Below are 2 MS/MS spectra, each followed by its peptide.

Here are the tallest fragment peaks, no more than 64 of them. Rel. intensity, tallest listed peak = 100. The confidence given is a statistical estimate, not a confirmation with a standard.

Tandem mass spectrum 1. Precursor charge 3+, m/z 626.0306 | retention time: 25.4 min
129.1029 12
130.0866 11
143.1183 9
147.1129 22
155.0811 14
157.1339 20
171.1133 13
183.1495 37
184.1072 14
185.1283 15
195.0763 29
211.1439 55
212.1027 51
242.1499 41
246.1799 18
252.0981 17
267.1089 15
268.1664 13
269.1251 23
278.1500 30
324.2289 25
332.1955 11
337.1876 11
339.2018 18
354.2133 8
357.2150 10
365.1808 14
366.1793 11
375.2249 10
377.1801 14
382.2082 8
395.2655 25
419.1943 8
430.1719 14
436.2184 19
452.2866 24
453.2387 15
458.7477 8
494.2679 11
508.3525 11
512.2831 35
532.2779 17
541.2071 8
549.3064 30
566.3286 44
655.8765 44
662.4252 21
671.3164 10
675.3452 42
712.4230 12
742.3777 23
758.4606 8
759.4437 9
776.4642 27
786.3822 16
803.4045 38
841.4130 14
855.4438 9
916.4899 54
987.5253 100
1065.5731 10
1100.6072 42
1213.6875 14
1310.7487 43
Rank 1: NPGLALPLIALQYHEVK (prob. 0.99)
Mods: none
Explained peaks:
  987.5253 y8
  211.1439 internal-LP
  916.4899 y7
  212.1027 b2
  566.3286 b6
  655.8765 y11++
  1310.7487 y11
  1100.6072 y9
  675.3452 y5
  242.1499 internal-LQ
  803.4045 y6
  183.1495 internal-LP-CO
  512.2831 y4
  549.3064 b6-NH3
  195.0763 b2-NH3
  776.4642 b8
  324.2289 internal-LPL
  395.2655 internal-LALP
  452.2866 internal-PGLAL
  269.1251 b3
  147.1129 y1
  157.1339 internal-LA-CO
  436.2184 b5-NH3
  339.2018 internal-PGLA
  246.1799 y2
  252.0981 b3-NH3
  786.3822 y6-NH3
  185.1283 internal-LA
  267.1089 internal-HE
  155.0811 internal-PG
  365.1808 b4-NH3
  430.1719 internal-YHE
  184.1072 a2
  1213.6875 y10
  171.1133 internal-GL
  268.1664 internal-PGL
  129.1029 y1-H2O
  712.4230 y12++
  508.3525 internal-PLIAL
  130.0866 y1-NH3
  494.2679 y8++
  366.1793 internal-HEV
  375.2249 y3
  357.2150 y3-H2O
  143.1183 internal-GL-CO
  759.4437 b8-NH3
  354.2133 a4
  458.7477 y7++
  758.4606 b8-H2O
  382.2082 b4

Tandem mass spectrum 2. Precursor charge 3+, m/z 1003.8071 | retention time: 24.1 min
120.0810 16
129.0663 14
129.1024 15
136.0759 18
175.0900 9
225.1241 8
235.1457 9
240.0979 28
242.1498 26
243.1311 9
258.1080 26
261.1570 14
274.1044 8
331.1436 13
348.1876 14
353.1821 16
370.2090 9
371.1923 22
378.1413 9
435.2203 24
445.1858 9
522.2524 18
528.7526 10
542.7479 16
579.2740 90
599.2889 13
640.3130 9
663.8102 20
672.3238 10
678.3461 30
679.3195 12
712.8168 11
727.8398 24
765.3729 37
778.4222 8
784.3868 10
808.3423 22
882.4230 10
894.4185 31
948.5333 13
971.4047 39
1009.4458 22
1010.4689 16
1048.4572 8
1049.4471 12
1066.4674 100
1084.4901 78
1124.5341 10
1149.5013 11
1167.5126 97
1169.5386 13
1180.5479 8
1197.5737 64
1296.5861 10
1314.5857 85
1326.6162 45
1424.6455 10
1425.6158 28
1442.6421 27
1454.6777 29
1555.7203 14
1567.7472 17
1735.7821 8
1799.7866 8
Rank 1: MAQNPHEYLIEQLQFTGDESVGSSSNK (prob. 0.99)
Mods: none
Explained peaks:
  1066.4674 y11
  1167.5126 y12
  579.2740 y6
  1314.5857 y13
  1084.4901 b9
  1197.5737 b10
  1326.6162 b11
  971.4047 b8
  765.3729 y8
  894.4185 y9
  678.3461 y7
  1454.6777 b12
  1425.6158 y14-NH3
  240.0979 internal-EQ-H2O
  1442.6421 y14
  242.1498 internal-QL
  258.1080 internal-EQ
  727.8398 b12++
  435.2203 y4
  808.3423 b7
  1009.4458 y10
  371.1923 internal-IEQ
  663.8102 b11++
  136.0759 immonium Y
  522.2524 y5
  1567.7472 b13
  353.1821 internal-IEQ-H2O
  542.7479 b9++
  120.0810 immonium F
  129.1024 y1-H2O
  261.1570 y2
  348.1876 y3
  1555.7203 y15
  599.2889 b10++
  331.1436 b3
  1049.4471 y11-NH3
  1149.5013 y12-H2O
  712.8168 y14-H2O++
  784.3868 b13++
  445.1858 b4
  175.0900 a2
  370.2090 internal-QLQ
  640.3130 internal-PHEYL
  274.1044 internal-TGD
  1048.4572 y11-H2O
  1180.5479 b10-NH3

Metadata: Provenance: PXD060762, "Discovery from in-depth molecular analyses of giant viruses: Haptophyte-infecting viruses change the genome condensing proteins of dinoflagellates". Biological source: Prymnesium kappa virus. The sample: strain: RF02; material: purified virions. The proteins were cleaved with trypsin. The peptide ions were fragmented by HCD; the mass spectrometer was Orbitrap Exploris 240.